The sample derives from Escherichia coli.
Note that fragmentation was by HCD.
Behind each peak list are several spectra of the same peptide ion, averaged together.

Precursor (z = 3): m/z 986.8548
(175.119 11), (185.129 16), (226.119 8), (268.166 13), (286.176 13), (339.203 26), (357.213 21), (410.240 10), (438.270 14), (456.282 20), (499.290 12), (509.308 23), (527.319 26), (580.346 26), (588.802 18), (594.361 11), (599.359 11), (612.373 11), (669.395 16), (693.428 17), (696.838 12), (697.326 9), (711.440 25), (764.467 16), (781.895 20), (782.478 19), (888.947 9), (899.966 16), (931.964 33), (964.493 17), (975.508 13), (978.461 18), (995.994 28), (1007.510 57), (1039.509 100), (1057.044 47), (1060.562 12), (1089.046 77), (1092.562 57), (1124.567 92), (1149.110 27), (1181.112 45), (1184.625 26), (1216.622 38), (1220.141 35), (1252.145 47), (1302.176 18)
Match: LATAVAALAVSQSNVGITDRPQLAAM[Oxidation]M[Oxidation]AR
Match probability: 0.99
Chemical formula: C124H216N38O41S2; Calculated mass: 2957.5427 Da; Intensity explained: 87%
Peak annotations: 175.119 [y1] | 588.802 [y10²⁺] | 696.838 [y12²⁺] | 781.895 [y14²⁺] | 931.964 [y17²⁺] | 995.994 [y18²⁺] | 1039.509 [y19²⁺] | 1089.046 [y20²⁺] | 1124.567 [y21²⁺] | 1181.112 [y22²⁺] | 1216.622 [y23²⁺] | 1252.145 [y24²⁺] | 185.129 [b2] | 286.176 [b3] | 357.213 [b4] | 456.282 [b5] | 527.319 [b6] | 711.440 [b8] | 782.478 [b9] | 899.966 [y17-CH4SO²⁺] | 1007.510 [y19-CH4SO²⁺] | 1057.044 [y20-CH4SO²⁺] | 1092.562 [y21-CH4SO²⁺] | 1149.110 [y22-CH4SO²⁺] | 1184.625 [y23-CH4SO²⁺] | 1220.141 [y24-CH4SO²⁺] | 268.166 [b3-H2O] | 339.203 [b4-H2O] | 438.270 [b5-H2O] | 509.308 [b6-H2O] | 580.346 [b7-H2O] | 693.428 [b8-H2O] | 764.467 [b9-H2O] | 226.119 [internal PQ] | 410.240 [internal PQLA]